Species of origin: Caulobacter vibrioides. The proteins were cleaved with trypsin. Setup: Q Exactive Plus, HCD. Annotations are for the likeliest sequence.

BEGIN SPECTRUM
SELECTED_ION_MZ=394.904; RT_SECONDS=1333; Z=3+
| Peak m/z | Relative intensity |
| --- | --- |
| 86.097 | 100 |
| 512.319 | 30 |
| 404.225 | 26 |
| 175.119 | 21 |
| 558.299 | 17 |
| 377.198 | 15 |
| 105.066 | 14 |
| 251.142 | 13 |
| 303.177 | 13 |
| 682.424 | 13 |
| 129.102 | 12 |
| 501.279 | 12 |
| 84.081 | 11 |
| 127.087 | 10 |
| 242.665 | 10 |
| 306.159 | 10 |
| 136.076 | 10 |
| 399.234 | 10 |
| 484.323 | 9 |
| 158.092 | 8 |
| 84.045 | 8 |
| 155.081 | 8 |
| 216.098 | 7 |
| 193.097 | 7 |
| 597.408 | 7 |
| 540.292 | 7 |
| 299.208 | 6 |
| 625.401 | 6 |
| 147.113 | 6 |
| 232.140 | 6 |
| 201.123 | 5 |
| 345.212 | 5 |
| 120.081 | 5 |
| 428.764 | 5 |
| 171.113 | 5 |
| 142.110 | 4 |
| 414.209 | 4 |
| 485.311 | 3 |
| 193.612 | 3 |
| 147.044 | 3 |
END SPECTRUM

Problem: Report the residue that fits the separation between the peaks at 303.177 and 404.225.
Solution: They sit 101.048 apart, and that matches threonine (T) (residue mass 101.048).

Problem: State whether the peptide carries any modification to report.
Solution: No reportable modification.

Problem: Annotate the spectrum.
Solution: Imm-E-H2O = 84.045; Imm-L/I = 86.097; b2-NH3 2+ = 127.087; GP internal = 155.081; y1-NH3 = 158.092; IG internal = 171.113; y1 = 175.119; y4-H2O 2+ = 193.612; y2 = 232.140; y5 2+ = 251.142; y3 = 303.177; b3 = 399.234; y4 = 404.225; a4 = 484.323; y5 = 501.279; b4 = 512.319; y6-H2O = 540.292; y6 = 558.299; a5 = 597.408; b5 = 625.401; b6 = 682.424

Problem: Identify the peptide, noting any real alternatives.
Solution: LRELIGPTAGR
ID confidence: high

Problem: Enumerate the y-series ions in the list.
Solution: y1, y2, y3, y4, y5 and y6.

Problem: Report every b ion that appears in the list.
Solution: b3, b4, b5 and b6.

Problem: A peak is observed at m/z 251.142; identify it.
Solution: The peak at m/z 251.142 is y5 2+: the last 5 residues (PTAGR), charge 2+.